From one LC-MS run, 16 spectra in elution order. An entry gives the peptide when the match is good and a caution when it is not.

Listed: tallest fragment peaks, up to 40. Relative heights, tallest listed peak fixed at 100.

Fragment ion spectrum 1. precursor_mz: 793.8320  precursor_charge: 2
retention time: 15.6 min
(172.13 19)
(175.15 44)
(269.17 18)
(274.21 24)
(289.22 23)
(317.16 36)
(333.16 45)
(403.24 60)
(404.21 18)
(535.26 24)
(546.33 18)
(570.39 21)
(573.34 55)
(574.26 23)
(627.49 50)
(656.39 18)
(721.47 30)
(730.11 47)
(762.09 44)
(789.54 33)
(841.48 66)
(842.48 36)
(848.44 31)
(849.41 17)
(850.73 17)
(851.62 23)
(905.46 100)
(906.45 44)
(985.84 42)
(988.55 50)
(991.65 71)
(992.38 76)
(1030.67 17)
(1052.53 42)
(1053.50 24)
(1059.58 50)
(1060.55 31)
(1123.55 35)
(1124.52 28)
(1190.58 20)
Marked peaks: 175.15 y1 +R; 289.22 y2 +N; 403.24 y3 +N; 573.34 y5 +GI; 1052.53 y10; 1123.55 y11 +A; 317.16 b3 +MGQ; 535.26 b5 +M[Oxidation]A; 404.21 y3 iso1; 574.26 y5 iso1; 1053.50 y10 iso1; 1124.52 y11 iso1
Peptide: MGQM[Oxidation]AMGGAM[Dioxidation]GINNR (confidence 40%); else M[Oxidation]GQMAMGGAM[Dioxidation]GINNR (confidence 40%); else M[Oxidation]GQMAM[Dioxidation]GGAMGINNR (confidence 5%)
Localization is not certain.

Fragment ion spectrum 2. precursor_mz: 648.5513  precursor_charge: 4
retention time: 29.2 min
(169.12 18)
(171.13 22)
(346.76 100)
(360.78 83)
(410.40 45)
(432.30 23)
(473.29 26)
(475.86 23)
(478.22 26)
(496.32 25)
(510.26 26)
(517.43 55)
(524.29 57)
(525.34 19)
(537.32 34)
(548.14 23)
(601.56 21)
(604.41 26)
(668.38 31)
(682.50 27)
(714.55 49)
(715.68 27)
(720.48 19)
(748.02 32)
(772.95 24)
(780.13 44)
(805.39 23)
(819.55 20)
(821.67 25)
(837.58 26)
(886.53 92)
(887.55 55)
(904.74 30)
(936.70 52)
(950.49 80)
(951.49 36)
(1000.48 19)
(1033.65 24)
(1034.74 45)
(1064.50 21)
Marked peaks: 537.32 y5; 668.38 y6 +M; 950.49 y9 +PGQ; 475.86 y9 2+; 1064.50 y10 +N; 601.56 y11 2+ +H; 714.55 y13 2+ +PE; 780.13 y14 2+ +M; 837.58 y15 2+ +D; 936.70 y17 2+ +VV; 1034.74 y19 2+ +PV; 524.29 b5; 720.48 b7 +PV; 360.78 b7 2+; 819.55 b8 +V; 410.40 b8 2+; 1033.65 b10 +VD; 517.43 b10 2+; 510.26 b14 3+; 821.67 b15 2+ +N; 548.14 b15 3+; 171.13 a2; 496.32 a5; 525.34 b5 iso1; 951.49 y9 iso1
Peptide: PTTSHPVVVDMPEHNPGQMGGTM[Oxidation]R (confidence 80%); else PTTSHPVVVDMPEHNPGQM[Oxidation]GGTMR (confidence 10%)
Localization is not certain.

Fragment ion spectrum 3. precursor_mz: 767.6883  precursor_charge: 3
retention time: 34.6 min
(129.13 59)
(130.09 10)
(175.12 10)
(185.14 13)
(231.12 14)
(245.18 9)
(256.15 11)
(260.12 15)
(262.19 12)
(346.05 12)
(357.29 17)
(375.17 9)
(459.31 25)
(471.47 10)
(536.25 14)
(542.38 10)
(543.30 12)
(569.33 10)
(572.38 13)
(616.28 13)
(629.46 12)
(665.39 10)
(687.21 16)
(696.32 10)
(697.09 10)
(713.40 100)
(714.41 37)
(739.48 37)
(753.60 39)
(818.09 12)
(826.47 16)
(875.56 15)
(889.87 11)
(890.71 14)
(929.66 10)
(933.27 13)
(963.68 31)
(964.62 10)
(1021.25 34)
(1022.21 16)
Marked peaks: 175.12 y1 +R; 262.19 y2 +S; 616.28 y5 +PQE; 713.40 y6 +P; 826.47 y7 +L; 753.60 y13 2+; 818.09 y14 2+ +E; 889.87 y16 2+ +GS; 963.68 y17 2+ +F; 1021.25 y18 2+ +D; 375.17 b3 +MKD; 245.18 y2-NH3; 260.12 b2 or y4 2+; 357.29 y6 2+ or b3-H2O; 714.41 y6 iso1
Peptide: MKDFGSEPQMADHLPPQESR selected as M+1 (confidence 99%)
Theoretical neutral mass: 2299.0362 Da

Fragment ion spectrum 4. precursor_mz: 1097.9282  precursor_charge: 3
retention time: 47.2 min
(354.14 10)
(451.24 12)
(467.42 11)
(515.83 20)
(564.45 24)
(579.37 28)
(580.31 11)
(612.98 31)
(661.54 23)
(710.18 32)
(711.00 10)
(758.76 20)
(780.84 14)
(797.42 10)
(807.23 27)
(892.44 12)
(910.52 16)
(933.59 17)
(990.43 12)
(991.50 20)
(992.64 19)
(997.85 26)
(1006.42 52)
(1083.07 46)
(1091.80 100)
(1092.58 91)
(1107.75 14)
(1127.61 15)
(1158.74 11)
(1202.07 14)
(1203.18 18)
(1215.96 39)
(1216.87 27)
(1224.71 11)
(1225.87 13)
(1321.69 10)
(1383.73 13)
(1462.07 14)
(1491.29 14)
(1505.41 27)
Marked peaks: 354.14 b5 2+; 933.59 b7 +LL; 467.42 b7 2+; 1107.75 b22 2+
Peptide: RQRHELLLGAGSGPGAGQQQATPGALLQAGPPR selected as M+2 (confidence 40%)

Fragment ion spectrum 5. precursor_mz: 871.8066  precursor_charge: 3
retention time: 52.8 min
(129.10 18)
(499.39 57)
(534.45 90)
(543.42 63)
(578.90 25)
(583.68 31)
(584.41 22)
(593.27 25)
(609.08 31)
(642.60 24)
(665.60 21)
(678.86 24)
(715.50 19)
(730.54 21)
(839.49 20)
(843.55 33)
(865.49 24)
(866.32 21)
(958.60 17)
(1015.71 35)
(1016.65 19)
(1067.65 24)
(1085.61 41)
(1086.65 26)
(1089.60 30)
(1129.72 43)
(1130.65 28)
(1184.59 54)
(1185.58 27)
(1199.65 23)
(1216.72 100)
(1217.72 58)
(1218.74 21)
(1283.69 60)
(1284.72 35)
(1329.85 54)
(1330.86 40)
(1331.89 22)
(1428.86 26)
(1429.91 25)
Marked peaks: 730.54 y6; 843.55 y7 +I; 958.60 y8 +D; 1015.71 y9 +G; 1129.72 y10 +N; 1216.72 y11 +S; 609.08 y11 2+; 1329.85 y12 +I; 665.60 y12 2+; 1428.86 y13 +V; 1085.61 b10; 543.42 b10 2+; 1184.59 b11 +V; 593.27 b11 2+; 1283.69 b12 +V; 642.60 b12 2+; 129.10 y1-H2O; 1199.65 y11-NH3; 1067.65 b10-H2O; 1016.65 y9 iso1; 1086.65 b10 iso1; 1130.65 y10 iso1; 1185.58 b11 iso1; 1217.72 y11 iso1; 1284.72 b12 iso1; 1330.86 y12 iso1; 1429.91 y13 iso1
Peptide: LEERGVAENSVVISNGDINLSLRK selected as M+1 (confidence 90%)
Theoretical neutral mass: 2611.3929 Da

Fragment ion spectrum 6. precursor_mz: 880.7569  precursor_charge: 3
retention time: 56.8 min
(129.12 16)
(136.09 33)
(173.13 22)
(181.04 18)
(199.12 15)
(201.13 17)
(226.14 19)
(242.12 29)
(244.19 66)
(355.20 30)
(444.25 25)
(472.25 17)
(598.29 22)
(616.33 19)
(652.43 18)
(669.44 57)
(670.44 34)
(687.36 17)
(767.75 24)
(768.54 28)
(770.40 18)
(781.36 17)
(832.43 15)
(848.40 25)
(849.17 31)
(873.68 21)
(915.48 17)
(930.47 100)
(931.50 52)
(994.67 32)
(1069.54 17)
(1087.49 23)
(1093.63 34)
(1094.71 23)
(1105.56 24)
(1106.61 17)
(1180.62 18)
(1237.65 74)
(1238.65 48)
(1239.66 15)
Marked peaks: 244.19 y2 +PK; 444.25 y4 +SL; 669.44 y6 +PQ; 770.40 y7 +T; 930.47 y9 +GC; 1093.63 y10 +Y; 1180.62 y11 +S; 1237.65 y12 +G; 767.75 y15 2+ +PTV; 173.13 b2 +TA; 1105.56 b12; 129.12 y1-H2O; 226.14 y2-H2O; 994.67 y20-H2O 2+; 242.12 b3-H2O; 355.20 b4-H2O; 616.33 b7-H2O; 1087.49 b12-H2O; 652.43 b14 2+ or y6-NH3; 136.09 imm Y; 931.50 y9 iso1; 1094.71 y10 iso1; 1106.61 b12 iso1; 1238.65 y12 iso1
Peptide: TASISSSPSEGTPTVGSYGCTPQSLPK selected as M+1 (confidence 90%)
Theoretical neutral mass: 2638.2432 Da

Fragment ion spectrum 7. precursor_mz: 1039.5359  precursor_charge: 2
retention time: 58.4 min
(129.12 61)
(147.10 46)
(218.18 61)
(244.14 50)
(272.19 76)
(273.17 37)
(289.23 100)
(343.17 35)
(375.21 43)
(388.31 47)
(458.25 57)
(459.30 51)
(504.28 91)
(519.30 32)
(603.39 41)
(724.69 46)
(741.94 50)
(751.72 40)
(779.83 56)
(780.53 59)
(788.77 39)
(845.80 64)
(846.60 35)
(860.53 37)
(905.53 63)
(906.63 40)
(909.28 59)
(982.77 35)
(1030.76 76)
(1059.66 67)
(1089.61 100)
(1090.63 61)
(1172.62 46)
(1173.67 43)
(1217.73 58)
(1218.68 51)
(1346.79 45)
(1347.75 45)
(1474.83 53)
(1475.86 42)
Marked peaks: 147.10 y1 +K; 218.18 y2 +A; 289.23 y3 +A; 388.31 y4 +V; 519.30 y5 +M; 905.53 y8 +EEQ; 1089.61 y10 +AI; 1217.73 y11 +K; 1346.79 y12 +E; 1474.83 y13 +Q; 909.28 y16 2+ +NEV; 982.77 y17 2+ +F; 375.21 b3 +LFN; 504.28 b4 +E; 603.39 b5 +V; 860.53 b7 +QE; 1059.66 b9 +KA; 1172.62 b10 +I; 129.12 y1-H2O; 906.63 y8 iso1; 1090.63 y10 iso1; 1218.68 y11 iso1; 1347.75 y12 iso1; 1475.86 y13 iso1
Peptide: LFNEVQEKAIEEQMVAAK selected as M+1 (confidence 99%)
Theoretical neutral mass: 2076.0561 Da

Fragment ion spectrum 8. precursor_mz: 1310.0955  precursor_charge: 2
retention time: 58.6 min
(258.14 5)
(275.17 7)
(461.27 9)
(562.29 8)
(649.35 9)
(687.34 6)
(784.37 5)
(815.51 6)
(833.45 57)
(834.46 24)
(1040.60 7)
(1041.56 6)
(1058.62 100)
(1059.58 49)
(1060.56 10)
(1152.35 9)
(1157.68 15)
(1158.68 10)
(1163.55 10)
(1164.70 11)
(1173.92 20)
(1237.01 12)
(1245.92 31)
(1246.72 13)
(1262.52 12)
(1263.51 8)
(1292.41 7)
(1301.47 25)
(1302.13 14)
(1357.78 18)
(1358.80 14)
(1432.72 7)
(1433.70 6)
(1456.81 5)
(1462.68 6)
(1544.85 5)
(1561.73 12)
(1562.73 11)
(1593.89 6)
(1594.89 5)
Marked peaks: 275.17 y2 +QK; 461.27 y4 +GE; 562.29 y5 +T; 649.35 y6 +S; 833.45 y8 +PS; 1058.62 y10 +PQ; 1157.68 y11 +V; 1357.78 y13 +SL; 1456.81 y14 +V; 1593.89 y15 +H; 1245.92 y20 2+; 1163.55 b7; 1262.52 b8 +V; 1462.68 b10 +SL; 1561.73 b11 +V; 258.14 y2-NH3; 815.51 y8-H2O; 1040.60 y10-H2O; 1544.85 b11-NH3; 1301.47 precursor-H2O 2+; 834.46 y8 iso1; 1059.58 y10 iso1; 1158.68 y11 iso1; 1263.51 b8 iso1; 1358.80 y13 iso1; 1562.73 b11 iso1; 1594.89 y15 iso1
Peptide: ENFC[Glutathione]NIHVSLVPQPSSTGEQK (confidence 80%)

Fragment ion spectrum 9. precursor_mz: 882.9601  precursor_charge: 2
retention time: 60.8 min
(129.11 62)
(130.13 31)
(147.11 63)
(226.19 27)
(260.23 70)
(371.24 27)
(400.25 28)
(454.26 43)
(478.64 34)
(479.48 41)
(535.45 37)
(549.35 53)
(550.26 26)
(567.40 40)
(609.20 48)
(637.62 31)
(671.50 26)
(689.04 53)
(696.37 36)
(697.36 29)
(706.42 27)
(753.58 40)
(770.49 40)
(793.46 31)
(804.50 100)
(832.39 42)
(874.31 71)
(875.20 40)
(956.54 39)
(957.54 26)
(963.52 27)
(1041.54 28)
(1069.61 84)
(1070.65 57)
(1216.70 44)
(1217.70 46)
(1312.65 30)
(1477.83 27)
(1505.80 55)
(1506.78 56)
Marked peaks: 147.11 y1 +K; 260.23 y2 +L; 549.35 y5 +GCE; 696.37 y6 +F; 454.26 b4; 793.46 b7 +PQN; 956.54 b8 +Y; 1069.61 b9 +L; 535.45 b9 2+; 1216.70 b10 +F; 689.04 b12 2+ +GC; 1505.80 b13 +E; 753.58 b13 2+; 129.11 y1-H2O; 371.24 y3-H2O; 1041.54 a9; 1477.83 a13; 874.31 precursor-H2O 2+; 550.26 y5 iso1; 957.54 b8 iso1; 1070.65 b9 iso1; 1506.78 b13 iso1
Peptide: SPLRPQNYLFGCELK (confidence 99%)
Theoretical neutral mass: 1763.9029 Da
Specificity: one end was not made by the enzyme

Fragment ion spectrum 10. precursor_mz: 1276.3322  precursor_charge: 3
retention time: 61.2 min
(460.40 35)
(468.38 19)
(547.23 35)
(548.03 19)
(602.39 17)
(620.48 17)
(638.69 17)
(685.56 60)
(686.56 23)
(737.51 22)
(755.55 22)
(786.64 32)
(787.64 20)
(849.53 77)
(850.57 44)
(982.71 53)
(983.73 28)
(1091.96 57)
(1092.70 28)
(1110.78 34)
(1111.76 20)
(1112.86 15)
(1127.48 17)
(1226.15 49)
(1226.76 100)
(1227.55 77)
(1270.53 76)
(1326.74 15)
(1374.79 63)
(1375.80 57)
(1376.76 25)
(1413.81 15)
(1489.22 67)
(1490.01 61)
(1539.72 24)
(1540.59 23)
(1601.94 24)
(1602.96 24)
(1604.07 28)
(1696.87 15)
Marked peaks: 460.40 y4; 685.56 y6 +PK; 786.64 y7 +T; 982.71 y9 +PV; 1110.78 y10 +Q; 1326.74 y12 +TD; 1413.81 y13 +S; 1601.94 y15 +ST; 1091.96 y20 2+; 1127.48 y21 2+ +A; 1226.76 y23 2+ +PT; 1489.22 y28 2+; 1539.72 y29 2+ +T; 1604.07 y30 2+ +K; 1696.87 y32 2+ +SV; 620.48 b6; 849.53 b8 +KT; 638.69 b12 2+; 1374.79 b13 +V; 602.39 b6-H2O; 686.56 y6 iso1; 787.64 y7 iso1; 850.57 b8 iso1; 983.73 y9 iso1; 1111.76 y10 iso1; 1375.80 b13 iso1; 1602.96 y15 iso1
Peptide: TNMSSVKTPETVVPTAPELQ[Deamidated]ISTSTDQPVTPKPTSR selected as M+1 (confidence 85%); else TNMSSVKTPETVVPTAPELQISTSTDQPVTPKPTSR selected as M+2 (confidence 5%)
Deamidation and a 13C precursor both add about 1 Da.
Theoretical neutral mass: 3824.9354 Da

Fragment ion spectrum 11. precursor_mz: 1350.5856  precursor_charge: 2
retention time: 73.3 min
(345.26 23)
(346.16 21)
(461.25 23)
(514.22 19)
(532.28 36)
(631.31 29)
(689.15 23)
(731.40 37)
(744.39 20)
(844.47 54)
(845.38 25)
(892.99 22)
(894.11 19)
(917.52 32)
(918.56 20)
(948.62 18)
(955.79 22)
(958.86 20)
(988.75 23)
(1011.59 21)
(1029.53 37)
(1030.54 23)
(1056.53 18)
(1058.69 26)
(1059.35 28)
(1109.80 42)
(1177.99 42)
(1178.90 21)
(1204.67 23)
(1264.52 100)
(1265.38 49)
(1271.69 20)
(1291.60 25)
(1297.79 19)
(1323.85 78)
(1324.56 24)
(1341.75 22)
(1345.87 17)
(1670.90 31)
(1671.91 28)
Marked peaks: 731.40 y7; 917.52 y9 +SV; 988.75 y10 +A; 1204.67 y12 +DT; 1291.60 y13 +S; 1177.99 y23 2+; 346.16 b3 +TDE; 461.25 b4 +D; 532.28 b5 +A; 631.31 b6 +V; 744.39 b7 +L; 514.22 b5-H2O; 1029.53 b10-H2O; 918.56 y9 iso1; 1030.54 b10-H2O iso1
Peptide: TDEDAVLMDGMTESDTASVNENGLGK selected as M+1 (confidence 90%)
Theoretical neutral mass: 2698.1586 Da

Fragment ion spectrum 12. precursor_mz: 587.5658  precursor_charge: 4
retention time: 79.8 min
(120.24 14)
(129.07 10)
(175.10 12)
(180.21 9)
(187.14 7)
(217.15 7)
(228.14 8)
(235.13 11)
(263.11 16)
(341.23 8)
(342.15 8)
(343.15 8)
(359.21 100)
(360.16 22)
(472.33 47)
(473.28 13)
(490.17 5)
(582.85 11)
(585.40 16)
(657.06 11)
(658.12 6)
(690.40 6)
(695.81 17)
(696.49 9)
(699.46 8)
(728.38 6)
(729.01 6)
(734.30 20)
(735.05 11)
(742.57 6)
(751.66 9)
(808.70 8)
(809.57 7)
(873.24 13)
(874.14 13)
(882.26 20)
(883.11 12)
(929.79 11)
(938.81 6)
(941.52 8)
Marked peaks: 175.10 y1 +R; 359.21 y3 +PS; 180.21 y3 2+; 472.33 y4 +L; 585.40 y5 +L; 699.46 y6 +N; 751.66 y12 2+; 734.30 y18 3+; 263.11 b2 +FD; 490.17 b4 +VQ; 882.26 b14 2+; 938.81 b15 2+ +L; 341.23 y3-H2O; 342.15 y3-NH3; 742.57 y12-H2O 2+; 235.13 a2; 873.24 y14 2+ or b14-H2O 2+; 929.79 y15 2+ or b15-H2O 2+; 360.16 y3 iso1; 473.28 y4 iso1
Peptide: FDVQLKDLEKW[Trp->Kynurenin]QNNLLPSR (confidence 80%)

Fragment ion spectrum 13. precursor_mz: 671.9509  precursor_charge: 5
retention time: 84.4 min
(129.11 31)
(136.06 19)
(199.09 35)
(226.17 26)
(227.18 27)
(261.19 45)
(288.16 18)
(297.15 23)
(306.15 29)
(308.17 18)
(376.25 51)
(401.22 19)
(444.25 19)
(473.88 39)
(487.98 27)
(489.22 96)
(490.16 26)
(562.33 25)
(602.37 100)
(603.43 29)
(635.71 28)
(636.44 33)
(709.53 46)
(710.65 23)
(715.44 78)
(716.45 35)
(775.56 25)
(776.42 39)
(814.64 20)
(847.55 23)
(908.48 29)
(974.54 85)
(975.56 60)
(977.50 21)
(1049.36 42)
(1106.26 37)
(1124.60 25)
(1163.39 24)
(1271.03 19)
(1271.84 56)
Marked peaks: 261.19 y2 +NK; 376.25 y3 +D; 489.22 y4 +I; 602.37 y5 +L; 715.44 y6 +L; 814.64 y7 +V; 308.17 b3 +VAH; 974.54 b8; 487.98 b8 2+; 635.71 b11 2+ +PQA; 709.53 b12 2+ +F; 1049.36 b19 2+; 1163.39 b21 2+ +LD; 1271.03 b23 2+ +SE; 129.11 y1-H2O; 136.06 imm Y; 490.16 y4 iso1; 603.43 y5 iso1; 716.45 y6 iso1; 975.56 b8 iso1
Peptide: VAHFKDYIPQAFPGGHSMILDSEVLLIDNK selected as M+1 (confidence 90%)
Theoretical neutral mass: 3353.7118 Da

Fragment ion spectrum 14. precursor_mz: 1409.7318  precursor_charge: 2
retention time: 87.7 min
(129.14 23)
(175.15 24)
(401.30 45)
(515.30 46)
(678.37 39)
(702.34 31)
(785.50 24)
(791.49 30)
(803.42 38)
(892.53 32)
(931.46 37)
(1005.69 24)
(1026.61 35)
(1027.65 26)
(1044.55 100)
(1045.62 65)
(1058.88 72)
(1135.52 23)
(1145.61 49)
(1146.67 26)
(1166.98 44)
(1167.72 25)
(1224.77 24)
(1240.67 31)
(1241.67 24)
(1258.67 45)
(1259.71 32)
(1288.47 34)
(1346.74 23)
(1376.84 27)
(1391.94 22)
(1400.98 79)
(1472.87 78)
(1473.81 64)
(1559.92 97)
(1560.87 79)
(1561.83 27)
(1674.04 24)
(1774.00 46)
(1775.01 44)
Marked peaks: 175.15 y1 +R; 401.30 y3 +PE; 515.30 y4 +N; 678.37 y5 +Y; 791.49 y6 +L; 892.53 y7 +T; 1005.69 y8 +L; 1472.87 y12; 1559.92 y13 +S; 1774.00 y15 +TI; 1058.88 y18 2+ +TKI; 1166.98 y20 2+ +TD; 1288.47 y22 2+ +QD; 702.34 b6; 803.42 b7 +T; 931.46 b8 +K; 1044.55 b9 +I; 1145.61 b10 +T; 1258.67 b11 +I; 785.50 b7-H2O; 1026.61 b9-H2O; 1240.67 b11-H2O; 1027.65 b9-H2O iso1; 1045.62 b9 iso1; 1146.67 b10 iso1; 1259.71 b11 iso1; 1473.81 y12 iso1; 1560.87 y13 iso1; 1775.01 y15 iso1
Peptide: IEQDTDTKITISPLQELTLYNPER selected as M+1 (confidence 98%)
Theoretical neutral mass: 2816.4444 Da

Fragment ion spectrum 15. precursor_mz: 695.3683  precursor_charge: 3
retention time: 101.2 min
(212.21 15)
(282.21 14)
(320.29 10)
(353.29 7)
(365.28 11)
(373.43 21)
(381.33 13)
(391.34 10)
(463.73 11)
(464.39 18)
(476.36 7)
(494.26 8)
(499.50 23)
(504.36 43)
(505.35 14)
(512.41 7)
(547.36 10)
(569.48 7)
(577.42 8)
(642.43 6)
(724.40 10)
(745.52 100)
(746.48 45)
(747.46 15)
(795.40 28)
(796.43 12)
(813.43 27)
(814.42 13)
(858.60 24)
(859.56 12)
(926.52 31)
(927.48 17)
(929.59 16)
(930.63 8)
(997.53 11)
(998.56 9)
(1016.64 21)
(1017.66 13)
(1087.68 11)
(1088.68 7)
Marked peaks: 365.28 y3 +MSK; 464.39 y4 +V; 577.42 y5 +L; 745.52 y7 +PA; 373.43 y7 2+; 858.60 y8 +L; 929.59 y9 +A; 1016.64 y10 +S; 1087.68 y11 +A; 320.29 b2 +RY; 391.34 b3 +A; 504.36 b4 +I; 813.43 b7 +C[Trioxidation]SA; 926.52 b8 +L; 463.73 b8 2+; 997.53 b9 +A; 499.50 b9 2+; 724.40 b6-H2O; 795.40 b7-H2O; 569.48 b11-H2O 2+; 476.36 a4; 505.35 b4 iso1; 746.48 y7 iso1; 814.42 b7 iso1; 859.56 y8 iso1; 927.48 b8 iso1; 930.63 y9 iso1; 998.56 b9 iso1; 1017.66 y10 iso1; 1088.68 y11 iso1
Peptide: RYAIC[Trioxidation]SALAASALPALVMSK (confidence 85%)
Theoretical neutral mass: 2083.0806 Da

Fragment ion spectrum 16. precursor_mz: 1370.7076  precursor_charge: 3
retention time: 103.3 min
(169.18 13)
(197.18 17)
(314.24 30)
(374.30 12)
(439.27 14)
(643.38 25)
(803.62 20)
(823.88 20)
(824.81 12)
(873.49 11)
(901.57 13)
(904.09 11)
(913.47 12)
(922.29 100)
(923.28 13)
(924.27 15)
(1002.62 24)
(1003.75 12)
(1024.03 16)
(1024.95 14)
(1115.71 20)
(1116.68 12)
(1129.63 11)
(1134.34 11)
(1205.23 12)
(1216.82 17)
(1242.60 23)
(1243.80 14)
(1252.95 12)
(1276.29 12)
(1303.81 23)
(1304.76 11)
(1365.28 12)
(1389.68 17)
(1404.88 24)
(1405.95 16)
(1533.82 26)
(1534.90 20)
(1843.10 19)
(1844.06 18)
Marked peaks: 374.30 y3 +KVK; 901.57 y8; 1002.62 y9 +T; 1115.71 y10 +L; 1216.82 y11 +T; 1303.81 y12 +S; 1404.88 y13 +T; 1533.82 y14 +E; 1843.10 y17 +PVI; 922.29 y17 2+; 1024.03 y19 2+ +GF; 1252.95 y23 2+; 314.24 b3 +IAE; 643.38 b6 +LSE; 873.49 b8 +DD; 1129.63 b10 +QK; 1242.60 b11 +I; 1389.68 b12 +F; 803.62 b14 2+ +TD; 924.27 b16 2+ +LQ; 1134.34 b20 2+; 1003.75 y9 iso1; 1116.68 y10 iso1; 1304.76 y12 iso1; 1405.95 y13 iso1; 1534.90 y14 iso1; 1844.06 y17 iso1
Peptide: IAELSEDDQKIFTDLQSEGFPVIETSTLTEEGVIKVK selected as M+1 (confidence 98%)
Theoretical neutral mass: 4108.0991 Da

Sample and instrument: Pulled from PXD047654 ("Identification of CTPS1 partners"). The sample under study is from Homo sapiens. Conditions of this sample: strain: HEK293T; material: cells; extract: GFP-Trap immunoprecipitate, on-bead tryptic digest. enzyme=trypsin. Fragmentation was carried out by HCD, with Orbitrap Fusion as the instrument. MS2 resolution: low (0.5 m/z tolerance).